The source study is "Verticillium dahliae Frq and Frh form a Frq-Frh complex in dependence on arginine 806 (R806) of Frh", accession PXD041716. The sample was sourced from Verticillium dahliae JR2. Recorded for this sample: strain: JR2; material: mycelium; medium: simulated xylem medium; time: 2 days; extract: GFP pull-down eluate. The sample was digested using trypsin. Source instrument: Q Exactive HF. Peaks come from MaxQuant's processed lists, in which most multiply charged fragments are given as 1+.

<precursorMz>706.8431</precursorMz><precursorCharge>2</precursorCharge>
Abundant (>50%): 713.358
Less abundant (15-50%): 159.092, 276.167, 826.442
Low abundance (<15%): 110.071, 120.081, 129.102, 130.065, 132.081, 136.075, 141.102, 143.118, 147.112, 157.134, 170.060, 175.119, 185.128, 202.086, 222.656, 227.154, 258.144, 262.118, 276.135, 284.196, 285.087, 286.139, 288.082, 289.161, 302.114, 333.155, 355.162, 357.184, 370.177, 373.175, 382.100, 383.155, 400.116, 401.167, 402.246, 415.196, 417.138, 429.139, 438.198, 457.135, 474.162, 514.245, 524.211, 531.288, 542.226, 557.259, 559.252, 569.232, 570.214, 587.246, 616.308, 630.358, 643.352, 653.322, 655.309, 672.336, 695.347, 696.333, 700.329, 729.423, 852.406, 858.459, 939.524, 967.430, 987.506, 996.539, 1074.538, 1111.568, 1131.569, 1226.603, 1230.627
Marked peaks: 175.119 (y1 +R), 276.167 (y2 +T), 616.308 (y5 +PQD), 713.358 (y6 +P), 357.184 (y6++), 826.442 (y7 +I), 939.524 (y8 +I), 996.539 (y9 +G), 1111.568 (y10 +D), 1226.603 (y11 +D), 302.114 (b2 +WD), 417.138 (b3 +D), 474.162 (b4 +G), 587.246 (b5 +I), 700.329 (b6 +I), 695.347 (y6-H2O), 696.333 (y6-NH3), 569.232 (b5-H2O), 559.252 (a5), 672.336 (a6), 284.196 (internal GII), 286.139 (internal DGI), 288.082 (internal DDG), 401.167 (internal DDGI), 438.198 (internal PPQD), 159.092 (imm W)
Leading candidate: WDDGIIPPQDTR - firm, 99%
Molecular formula: C62H93N17O21
Calculated monoisotopic mass: 1411.6732 Da
Precursor error: -1.1 ppm
Bond coverage: 9 of 11
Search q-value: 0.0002
Precursor neutral mass: 1411.672 Da
Order not shown by the fragments: P8-D10